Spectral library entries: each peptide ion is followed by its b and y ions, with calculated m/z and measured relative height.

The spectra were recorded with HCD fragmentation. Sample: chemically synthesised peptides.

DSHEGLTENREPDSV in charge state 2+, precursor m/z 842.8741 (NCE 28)
203.066	2	b2
205.118	3	y2
320.145	1	y3
340.125	61	b3
417.198	34	y4
469.168	71	b4
526.189	28	b5
546.241	3	y5
570.257	2	b10++
634.779	12	b11++
639.273	37	b6
673.315	1	y12++
683.305	13	b12++
702.342	9	y6
740.321	10	b7
740.819	61	b13++
741.845	100	y13++
784.335	32	b14++
785.361	42	y14++
816.385	31	y7
869.364	10	b8
945.427	21	y8
983.406	4	b9
1046.475	50	y9
1139.508	3	b10
1159.559	11	y10
1216.580	58	y11
1268.550	13	b11
1345.623	22	y12

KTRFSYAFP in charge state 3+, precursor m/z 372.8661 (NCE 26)
116.071	100	y1
263.139	5	y2
392.211	9	b6++
427.730	46	b7++
501.264	11	b8++
620.352	2	b5
783.415	4	b6
854.452	32	b7

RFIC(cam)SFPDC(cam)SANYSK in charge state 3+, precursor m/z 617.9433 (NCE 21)
147.113	2	y1
234.145	2	y2
289.149	2	b4++
332.665	4	b5++
406.200	3	b6++
415.179	2	y7++
417.261	2	b3
454.726	1	b7++
511.251	2	y4
521.219	100	y9++
577.292	6	b4
582.288	4	y5
594.753	5	y10++
635.771	1	b10++
664.324	37	b5
669.320	7	y6
671.289	1	b11++
718.284	1	y12++
809.842	2	b13++
811.392	52	b6
829.351	7	y7
944.378	8	y8
1041.431	51	y9
1275.531	1	y11

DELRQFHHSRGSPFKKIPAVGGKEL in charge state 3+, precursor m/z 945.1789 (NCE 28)
389.239	16	y3
446.261	9	y4
503.282	34	y5
514.262	7	b4
602.351	12	y6
653.824	14	b10++
725.850	6	b12++
770.441	81	y8
911.958	23	b15++
926.448	8	b7
976.006	63	b16++
1032.548	100	b17++
1116.593	20	b19++
1166.127	36	b20++
1194.638	15	b21++
1223.149	11	b22++

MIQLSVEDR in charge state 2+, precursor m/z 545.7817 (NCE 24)
175.119	4	y1
245.132	38	b2
290.146	7	y2
303.148	4	y5++
373.190	54	b3
419.188	17	y3
423.719	29	y7++
480.261	10	y8++
486.274	11	b4
518.257	17	y4
573.307	3	b5
605.289	71	y5
718.373	72	y6
846.432	100	y7
959.516	8	y8

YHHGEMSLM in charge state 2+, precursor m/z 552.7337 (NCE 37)
150.058	100	y1
248.109	1	b4++
263.142	22	y2
301.130	44	b2
312.630	17	b5++
378.150	9	b6++
421.666	17	b7++
438.188	62	b3
478.208	2	b8++
495.210	9	b4
624.253	49	b5
755.293	21	b6
804.338	1	y7
842.325	20	b7
955.409	3	b8

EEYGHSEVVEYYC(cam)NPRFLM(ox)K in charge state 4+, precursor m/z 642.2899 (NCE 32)
147.113	18	y1
259.092	6	b2
294.148	17	y2
404.231	5	y6++
415.535	4	y9+++
461.252	12	y7++
541.268	45	y8++
545.927	3	y12+++
554.301	4	y4
622.799	99	y9++
704.331	93	y10++
768.852	100	y11++
770.022	11	y18+++
807.455	35	y6
818.387	21	y12++
832.311	17	b7
921.497	30	y7
931.379	31	b8
1081.528	23	y8
1244.591	14	y9

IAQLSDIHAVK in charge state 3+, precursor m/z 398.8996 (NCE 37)
147.113	100	y1
185.128	54	b2
227.642	20	y4++
246.181	39	y2
284.184	11	y5++
313.187	20	b3
317.218	68	y3
385.214	16	y7++
454.277	94	y4
567.361	56	y5
682.388	24	y6
769.420	69	y7
882.504	30	y8

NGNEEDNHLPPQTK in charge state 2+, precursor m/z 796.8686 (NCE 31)
172.072	5	b2
248.160	9	y2
286.115	5	b3
473.272	16	y4
570.325	100	y5
683.409	8	y6
910.329	19	b8
1023.413	24	b9
1178.580	6	y10

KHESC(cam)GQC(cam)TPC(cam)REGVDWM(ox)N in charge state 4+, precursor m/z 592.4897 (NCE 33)
133.061	100	y1
241.622	1	b4++
266.161	12	b2
280.096	15	y2
321.637	3	b5++
350.148	3	b6++
395.204	8	b3
414.177	18	b7++
466.175	1	y3
482.236	3	b4
494.192	10	b8++
511.722	1	y8++
544.716	9	b9++
563.229	2	b14+++
596.252	2	b15+++
634.594	9	b16+++
640.263	2	y10++
642.266	3	b5
696.621	1	b17+++
699.288	6	b6
751.308	2	b12++
815.830	2	b13++
827.346	9	b7
844.340	5	b14++
893.875	6	b15++
943.358	5	y15++
951.388	47	b16++
987.377	2	b8
1044.428	9	b17++
1088.425	2	b9

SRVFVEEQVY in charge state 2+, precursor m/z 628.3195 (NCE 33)
182.081	37	y1
244.140	2	b2
281.150	10	y2
343.209	2	b3
359.698	3	b6++
424.219	6	b7++
490.277	10	b4
589.346	30	b5
718.388	47	b6
847.431	50	b7
975.489	100	b8
1074.558	13	b9

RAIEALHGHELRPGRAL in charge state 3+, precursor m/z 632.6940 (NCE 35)
132.102	25	y1
335.211	29	y6++
391.753	100	y7++
396.230	19	b7++
470.272	37	b4
493.270	32	b9++
513.314	87	y5
541.309	24	b5
557.791	48	b10++
621.844	23	y11++
654.393	70	b6
692.384	35	b12++
713.905	34	y13++
778.426	36	y14++
791.452	31	b7
834.968	30	y15++
848.474	39	b8
870.487	61	y16++
1114.575	25	b10

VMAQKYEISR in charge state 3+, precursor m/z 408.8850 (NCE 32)
175.119	13	y1
231.116	9	b2
262.151	13	y2
302.153	1	b3
334.174	1	y5++
375.235	24	y3
398.222	19	y6++
430.212	1	b4
462.251	4	y7++
497.769	21	y8++
504.278	41	y4
563.290	15	y9++
667.341	100	y5
795.436	63	y6
923.495	9	y7
994.532	5	y8

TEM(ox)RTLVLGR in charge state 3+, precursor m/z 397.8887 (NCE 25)
173.116	4	y3++
175.119	6	y1
222.650	4	y4++
231.098	16	b2
232.140	19	y2
267.621	2	b4++
279.192	1	y5++
318.145	13	b5++
345.224	74	y3
374.687	8	b6++
407.767	8	y7++
424.221	2	b7++
444.293	62	y4
481.284	100	y8++
534.234	4	b4
545.805	57	y9++
557.377	8	y5
635.282	10	b5
658.425	2	y6
748.366	20	b6
847.434	5	b7